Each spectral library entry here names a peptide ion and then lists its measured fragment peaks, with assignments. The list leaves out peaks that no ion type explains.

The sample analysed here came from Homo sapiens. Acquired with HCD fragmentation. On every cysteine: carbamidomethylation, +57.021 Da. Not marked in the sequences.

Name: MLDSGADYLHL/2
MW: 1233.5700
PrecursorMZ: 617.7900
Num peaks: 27
110.072 13 immonium H
136.076 3 immonium Y
201.124 4 int LD-CO
203.066 3 int DS
217.137 100 a2
229.118 4 int LD
242.077 2 int DSG-H2O
245.132 17 b2
251.150 13 y2-H2O
260.088 2 int DSG
269.161 48 y2
316.151 1 int LDS
331.126 4 int DSGA
360.159 12 b3
382.245 8 y3
414.212 3 int YLH
529.242 2 int DYLH
545.310 7 y4
660.335 7 y5
731.375 5 y6
788.395 13 y7
857.412 3 y8-H2O
875.427 20 y8
972.434 8 y9-H2O
990.453 41 y9
1085.528 1 y10-H2O
1103.538 9 y10
Reliability: 99%